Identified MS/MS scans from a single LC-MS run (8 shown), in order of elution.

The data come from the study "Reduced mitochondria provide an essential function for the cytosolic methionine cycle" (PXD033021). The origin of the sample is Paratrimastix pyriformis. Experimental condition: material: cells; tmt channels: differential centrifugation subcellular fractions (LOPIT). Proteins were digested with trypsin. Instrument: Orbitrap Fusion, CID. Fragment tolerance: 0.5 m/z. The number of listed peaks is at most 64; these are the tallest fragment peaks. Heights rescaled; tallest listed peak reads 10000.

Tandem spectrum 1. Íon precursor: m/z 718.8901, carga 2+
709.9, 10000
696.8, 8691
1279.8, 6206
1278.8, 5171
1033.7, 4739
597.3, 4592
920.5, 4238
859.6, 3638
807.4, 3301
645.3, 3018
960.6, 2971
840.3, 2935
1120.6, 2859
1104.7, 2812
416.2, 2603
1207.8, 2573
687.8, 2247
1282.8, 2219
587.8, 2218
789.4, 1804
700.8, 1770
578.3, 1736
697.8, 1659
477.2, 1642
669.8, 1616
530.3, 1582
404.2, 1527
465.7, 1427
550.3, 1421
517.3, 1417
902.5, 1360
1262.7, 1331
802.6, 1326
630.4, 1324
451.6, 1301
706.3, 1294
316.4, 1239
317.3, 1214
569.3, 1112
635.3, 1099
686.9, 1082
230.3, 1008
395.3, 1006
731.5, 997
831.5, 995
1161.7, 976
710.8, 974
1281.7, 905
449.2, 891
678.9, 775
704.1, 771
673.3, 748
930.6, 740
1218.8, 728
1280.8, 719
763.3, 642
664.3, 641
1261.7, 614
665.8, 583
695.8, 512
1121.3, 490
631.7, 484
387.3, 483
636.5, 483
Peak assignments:
404.2  y4
517.3  y5 +I
630.4  y6 +I
731.5  y7 +T
802.6  y8 +A
859.6  y9 +G
960.6  y10 +T
1120.6  y11 +C(cam)
317.3  b1 +(tmt)-S
477.2  b2 +C(cam)
578.3  b3 +T
635.3  b4 +G
706.3  b5 +A
807.4  b6 +T
920.5  b7 +I
1033.7  b8 +I
1104.7  b9 +A
1161.7  b10 +G
1262.7  b11 +T
387.3  y4-NH3
789.4  b6-H2O
902.5  b7-H2O
449.2  a2
550.3  a3
709.9  precursor-H2O++
636.5  b4 13C
Likeliest peptide: (tmt)-SC(cam)TGATIIAGTR 99%

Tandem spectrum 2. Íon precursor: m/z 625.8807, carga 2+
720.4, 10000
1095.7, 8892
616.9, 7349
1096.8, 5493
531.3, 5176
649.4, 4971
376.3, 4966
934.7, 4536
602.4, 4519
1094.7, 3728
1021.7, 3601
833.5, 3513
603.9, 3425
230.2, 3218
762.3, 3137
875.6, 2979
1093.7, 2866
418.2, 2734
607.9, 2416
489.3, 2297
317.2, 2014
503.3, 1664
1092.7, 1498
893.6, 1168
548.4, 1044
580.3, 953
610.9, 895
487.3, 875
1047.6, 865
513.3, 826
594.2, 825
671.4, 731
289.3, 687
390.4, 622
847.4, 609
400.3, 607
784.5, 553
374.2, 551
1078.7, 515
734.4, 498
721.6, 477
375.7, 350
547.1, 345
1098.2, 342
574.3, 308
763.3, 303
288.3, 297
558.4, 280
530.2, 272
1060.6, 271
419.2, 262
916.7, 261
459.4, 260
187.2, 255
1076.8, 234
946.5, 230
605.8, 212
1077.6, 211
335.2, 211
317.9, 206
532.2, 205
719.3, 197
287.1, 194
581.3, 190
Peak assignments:
376.3  y1 +K(tmt)
489.3  y2 +I
649.4  y3 +C(cam)
720.4  y4 +A
833.5  y5 +I
934.7  y6 +T
317.2  b1 +(tmt)-S
418.2  b2 +T
531.3  b3 +I
602.4  b4 +A
762.3  b5 +C(cam)
875.6  b6 +I
916.7  y6-H2O
400.3  b2-H2O
513.3  b3-H2O
289.3  a1
390.4  a2
503.3  a3
616.9  precursor-H2O++
419.2  b2 13C
532.2  b3 13C
721.6  y4 13C
763.3  b5 13C
Likeliest peptide: (tmt)-STIAC(cam)IK(tmt) 99%

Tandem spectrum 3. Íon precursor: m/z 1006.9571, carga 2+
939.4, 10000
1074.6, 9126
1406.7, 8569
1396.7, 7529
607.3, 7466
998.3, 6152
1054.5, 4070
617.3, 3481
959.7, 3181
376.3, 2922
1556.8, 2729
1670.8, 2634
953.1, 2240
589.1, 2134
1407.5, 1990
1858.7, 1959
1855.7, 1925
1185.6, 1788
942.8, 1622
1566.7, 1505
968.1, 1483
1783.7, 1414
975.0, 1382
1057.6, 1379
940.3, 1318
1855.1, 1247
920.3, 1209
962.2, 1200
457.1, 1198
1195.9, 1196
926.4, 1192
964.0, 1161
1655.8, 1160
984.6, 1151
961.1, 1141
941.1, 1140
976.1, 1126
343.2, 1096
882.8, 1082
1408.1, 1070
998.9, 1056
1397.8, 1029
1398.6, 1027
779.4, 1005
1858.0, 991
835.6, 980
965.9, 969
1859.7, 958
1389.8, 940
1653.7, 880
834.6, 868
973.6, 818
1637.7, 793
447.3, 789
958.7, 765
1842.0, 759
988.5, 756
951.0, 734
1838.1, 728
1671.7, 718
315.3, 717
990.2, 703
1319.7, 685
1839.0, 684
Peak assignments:
376.3  y1 +K(tmt)
447.3  y2 +A
607.3  y3 +C(cam)
779.4  y5 +GD
939.4  y6 +C(cam)
1054.5  y7 +D
1185.6  y8 +M
1396.7  y10 +PN
1556.8  y11 +C(cam)
1670.8  y12 +N
343.2  b1 +(tmt)-I
617.3  b3 +NC(cam)
959.7  b6 +PNM
1074.6  b7 +D
1406.7  b10 +C(cam)GD
1566.7  b11 +C(cam)
1637.7  b12 +A
1653.7  y12-NH3
1057.6  b7-NH3
315.3  a1
998.3  precursor-H2O++
940.3  y6 13C
1397.8  y10 13C
1407.5  b10 13C
1671.7  y12 13C
Likeliest peptide: (tmt)-INC(cam)PNMDC(cam)GDC(cam)AK(tmt) 99%

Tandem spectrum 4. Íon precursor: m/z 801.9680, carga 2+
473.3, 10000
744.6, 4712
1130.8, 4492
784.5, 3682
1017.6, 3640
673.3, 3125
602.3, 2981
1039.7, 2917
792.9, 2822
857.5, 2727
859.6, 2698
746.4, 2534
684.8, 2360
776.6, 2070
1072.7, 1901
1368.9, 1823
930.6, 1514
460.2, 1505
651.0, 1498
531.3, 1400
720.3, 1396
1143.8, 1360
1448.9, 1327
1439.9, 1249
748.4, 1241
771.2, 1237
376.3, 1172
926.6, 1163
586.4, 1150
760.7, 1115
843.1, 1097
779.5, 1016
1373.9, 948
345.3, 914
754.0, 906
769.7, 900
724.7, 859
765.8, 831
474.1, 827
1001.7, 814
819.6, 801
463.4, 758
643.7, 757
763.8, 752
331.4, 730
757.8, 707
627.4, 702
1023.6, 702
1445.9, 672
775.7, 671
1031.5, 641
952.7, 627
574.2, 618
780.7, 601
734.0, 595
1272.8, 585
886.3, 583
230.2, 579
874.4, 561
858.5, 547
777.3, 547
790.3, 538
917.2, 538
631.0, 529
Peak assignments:
376.3  y1 +K(tmt)
473.3  y2 +P
586.4  y3 +I
746.4  y4 +C(cam)
859.6  y5 +L
930.6  y6 +A
1001.7  y7 +A
1072.7  y8 +A
1143.8  y9 +A
1272.8  y10 +E
331.4  b1 +(tmt)-T
460.2  b2 +E
531.3  b3 +A
602.3  b4 +A
673.3  b5 +A
744.6  b6 +A
857.5  b7 +L
1017.6  b8 +C(cam)
1130.8  b9 +I
574.2  a4
792.9  precursor-H2O++
858.5  b7 13C
Likeliest peptide: (tmt)-TEAAAALC(cam)IPK(tmt) 99%

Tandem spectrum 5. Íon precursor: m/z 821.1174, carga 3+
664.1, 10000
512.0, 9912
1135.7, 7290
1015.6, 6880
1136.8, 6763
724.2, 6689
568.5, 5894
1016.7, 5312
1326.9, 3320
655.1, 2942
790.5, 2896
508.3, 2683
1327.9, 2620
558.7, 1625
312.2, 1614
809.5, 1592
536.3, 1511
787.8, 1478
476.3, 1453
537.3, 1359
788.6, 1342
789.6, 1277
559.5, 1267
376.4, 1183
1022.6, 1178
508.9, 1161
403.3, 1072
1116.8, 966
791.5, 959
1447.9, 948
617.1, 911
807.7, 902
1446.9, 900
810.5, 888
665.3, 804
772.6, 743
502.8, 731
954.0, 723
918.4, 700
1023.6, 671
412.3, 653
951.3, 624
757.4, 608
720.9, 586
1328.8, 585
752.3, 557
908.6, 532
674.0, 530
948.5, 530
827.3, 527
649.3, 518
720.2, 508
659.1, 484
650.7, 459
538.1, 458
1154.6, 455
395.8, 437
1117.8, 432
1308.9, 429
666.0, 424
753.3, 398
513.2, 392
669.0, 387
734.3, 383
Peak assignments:
376.4  y1 +K(tmt)
790.5  y5
395.8  y5++
1015.6  y7 +PQ
1116.8  y8 +T
1326.9  y10 +PL
664.1  y10++
476.3  b7++
1022.6  b8 +A
512.0  b8++
1135.7  b9 +L
568.5  b9++
617.1  b10++ +P
1446.9  b12 +LT
724.2  b12++
1308.9  y10-H2O
655.1  y10-H2O++
791.5  y5 13C
1016.7  y7 13C
1023.6  b8 13C
1117.8  y8 13C
1327.9  y10 13C
1447.9  b12 13C
Likeliest peptide: (tmt)-GNTYSAQALPLTPQPDTTK(tmt) 99%

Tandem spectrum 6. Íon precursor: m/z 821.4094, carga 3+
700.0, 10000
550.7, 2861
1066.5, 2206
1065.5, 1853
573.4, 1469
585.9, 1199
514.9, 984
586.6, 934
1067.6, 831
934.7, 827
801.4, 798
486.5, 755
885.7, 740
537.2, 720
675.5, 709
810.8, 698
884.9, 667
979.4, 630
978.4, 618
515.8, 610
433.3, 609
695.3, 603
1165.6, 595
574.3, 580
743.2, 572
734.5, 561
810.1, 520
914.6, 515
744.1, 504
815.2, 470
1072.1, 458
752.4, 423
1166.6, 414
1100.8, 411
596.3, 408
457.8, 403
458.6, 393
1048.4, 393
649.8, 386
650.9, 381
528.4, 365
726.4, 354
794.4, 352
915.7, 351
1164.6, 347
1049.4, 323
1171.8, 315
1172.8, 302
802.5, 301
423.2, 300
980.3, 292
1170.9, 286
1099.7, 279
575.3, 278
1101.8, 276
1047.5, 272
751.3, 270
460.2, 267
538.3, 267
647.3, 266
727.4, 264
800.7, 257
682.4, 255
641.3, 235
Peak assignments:
423.2  y3 +TM(ox)R
537.2  y4 +N
978.4  y7 +YDY
1065.5  y8 +S
460.2  b2 +(tmt)-MV
573.4  b3 +I
801.4  b5 +PM
914.6  b6 +L
514.9  b8++ +GG
1099.7  b9 +A
585.9  b10++ +A
1048.4  y8-NH3
538.3  y4 13C
574.3  b3 13C
802.5  b5 13C
915.7  b6 13C
1049.4  y8-NH3 13C
Likeliest peptide: (tmt)-MVIPMLGGAAQVSYDYNTM(ox)R 99%

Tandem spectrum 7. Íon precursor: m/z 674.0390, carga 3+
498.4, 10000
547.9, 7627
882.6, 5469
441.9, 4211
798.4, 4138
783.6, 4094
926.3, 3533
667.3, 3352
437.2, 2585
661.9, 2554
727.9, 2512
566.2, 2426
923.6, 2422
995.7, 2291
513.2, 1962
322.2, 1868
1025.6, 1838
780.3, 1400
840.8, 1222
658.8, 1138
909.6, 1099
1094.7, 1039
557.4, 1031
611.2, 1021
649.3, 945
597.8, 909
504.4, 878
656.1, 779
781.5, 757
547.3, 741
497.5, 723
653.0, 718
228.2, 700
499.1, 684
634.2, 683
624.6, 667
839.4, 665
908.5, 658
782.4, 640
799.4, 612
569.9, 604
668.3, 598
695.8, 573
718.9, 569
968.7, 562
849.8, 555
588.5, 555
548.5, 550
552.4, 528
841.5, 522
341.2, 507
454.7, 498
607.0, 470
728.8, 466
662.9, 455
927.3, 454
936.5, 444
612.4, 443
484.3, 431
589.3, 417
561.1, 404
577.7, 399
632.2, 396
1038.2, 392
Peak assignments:
322.2  y2 +FR
437.2  y3 +D
566.2  y4 +E
667.3  y5 +T
798.4  y6 +M
926.3  y7 +Q
1025.6  y8 +V
513.2  y8++
569.9  y9++ +I
839.4  y14++
557.4  b3 +(tmt)-LIT
882.6  b6 +PEV
441.9  b6++
995.7  b7 +I
498.4  b7++
1094.7  b8 +V
547.9  b8++
727.9  b11++ +QMT
923.6  b14++ +EDF
649.3  y5-H2O
780.3  y6-H2O
504.4  y8-H2O++
783.6  b5 or b12-H2O++
668.3  y5 13C
781.5  y6-H2O 13C
799.4  y6 13C
927.3  y7 13C
Likeliest peptide: (tmt)-LITPEVIVQMTEDFR 99%

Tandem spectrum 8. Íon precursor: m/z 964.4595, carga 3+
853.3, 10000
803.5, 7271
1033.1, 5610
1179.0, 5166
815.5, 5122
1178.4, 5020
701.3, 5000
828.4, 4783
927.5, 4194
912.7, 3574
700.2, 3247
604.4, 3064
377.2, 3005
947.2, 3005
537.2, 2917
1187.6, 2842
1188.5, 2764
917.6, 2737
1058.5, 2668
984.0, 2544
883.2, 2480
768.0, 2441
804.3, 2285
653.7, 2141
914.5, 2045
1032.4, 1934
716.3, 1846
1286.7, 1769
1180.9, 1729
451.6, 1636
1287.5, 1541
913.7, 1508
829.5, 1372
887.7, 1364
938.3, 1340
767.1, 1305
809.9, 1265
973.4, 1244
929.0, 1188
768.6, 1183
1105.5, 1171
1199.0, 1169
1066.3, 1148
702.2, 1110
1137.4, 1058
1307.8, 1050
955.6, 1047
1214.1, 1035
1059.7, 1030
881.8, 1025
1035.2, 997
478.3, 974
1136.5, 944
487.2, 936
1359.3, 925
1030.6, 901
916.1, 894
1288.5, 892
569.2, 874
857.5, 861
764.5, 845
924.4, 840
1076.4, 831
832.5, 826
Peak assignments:
377.2  y3 +MAR
537.2  y4 +C(cam)
700.2  y5 +Y
828.4  y6 +Q
927.5  y7 +V
1058.5  y8 +M
1187.6  y9 +E
1286.7  y10 +V
716.3  b5
815.5  b6 +V
1136.5  b9 +SAY
604.4  b10++ +A
768.0  b13++ +VDL
803.5  b14++ +A
853.3  b15++ +V
917.6  b16++ +E
1178.4  b20++
1359.3  b23++ +C(cam)MA
955.6  b8-H2O
829.5  y6 13C
1059.7  y8 13C
1287.5  y10 13C
Likeliest peptide: (tmt)-DDNAAVSAYAVDLAVEMVQYC(cam)MAR 99%